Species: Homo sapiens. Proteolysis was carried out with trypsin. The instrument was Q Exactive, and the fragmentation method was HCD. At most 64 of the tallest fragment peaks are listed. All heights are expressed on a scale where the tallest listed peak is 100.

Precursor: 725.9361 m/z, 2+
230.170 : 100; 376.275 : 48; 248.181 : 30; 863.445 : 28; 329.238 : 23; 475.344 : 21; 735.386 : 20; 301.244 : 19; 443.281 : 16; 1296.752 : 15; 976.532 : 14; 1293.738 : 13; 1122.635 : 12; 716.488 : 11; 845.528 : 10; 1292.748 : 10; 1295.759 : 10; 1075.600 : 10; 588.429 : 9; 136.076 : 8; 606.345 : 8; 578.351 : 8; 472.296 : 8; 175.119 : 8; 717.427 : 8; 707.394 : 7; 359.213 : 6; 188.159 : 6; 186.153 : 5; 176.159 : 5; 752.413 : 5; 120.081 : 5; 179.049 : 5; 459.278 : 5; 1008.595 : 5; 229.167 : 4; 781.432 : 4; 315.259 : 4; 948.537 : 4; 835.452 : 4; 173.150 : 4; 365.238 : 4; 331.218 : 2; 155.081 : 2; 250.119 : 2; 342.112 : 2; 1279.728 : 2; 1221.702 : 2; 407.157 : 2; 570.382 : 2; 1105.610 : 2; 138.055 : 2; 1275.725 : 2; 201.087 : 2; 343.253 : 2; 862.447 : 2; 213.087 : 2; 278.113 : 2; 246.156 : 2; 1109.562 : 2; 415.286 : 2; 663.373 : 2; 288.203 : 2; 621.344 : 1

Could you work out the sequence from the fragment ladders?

Precursor m/z 725.9361, charge 2+, neutral mass 1449.858 Da.

y series (read from the C-terminus; start 19.018, water plus a proton):
y1 376.275: +357.257 = K(+229.16)
y2 475.344: +99.069 = V
y3 588.429: +113.085 = L/I
y4 716.488: +128.059 = Q
y5 845.528: +129.040 = E
y6 1008.595: +163.067 = Y
y7 1122.635: +114.040 = N
Last y ion to MH+: 328.23 = V with the terminal +229.16

With a proton (1.007) as the starting point, the b ladder from the N-terminus reads:
b1 329.238: +328.231 = V with the terminal +229.16
b2 443.281: +114.043 = N
b3 606.345: +163.064 = Y
b4 735.386: +129.041 = E
b5 863.445: +128.059 = Q
b6 976.532: +113.087 = L/I
b7 1075.600: +99.068 = V
Delta (MH+ - H2O - last b): 357.25 = K(+229.16)

Match = (+229.16)-VNYEQIVK(+229.16), mass (calc.) = 1449.860 Da. The ladders do not distinguish L from I.

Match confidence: very strong, 99%
Peak annotations: 230.170 = tag ion; 376.275 = y1; 863.445 = b5; 329.238 = b1; 475.344 = y2; 735.386 = b4; 301.244 = a1; 443.281 = b2; 976.532 = b6; 1122.635 = y7; 716.488 = y4; 845.528 = y5; 1075.600 = b7; 588.429 = y3; 136.076 = Y immonium; 606.345 = b3; 578.351 = a3; 717.427 = prec-NH3(2+); 707.394 = a4; 1008.595 = y6; 948.537 = a6; 835.452 = a5; 250.119 = internal NY-CO; 407.157 = internal NYE; 1105.610 = y7-NH3; 278.113 = internal NY; 415.286 = a2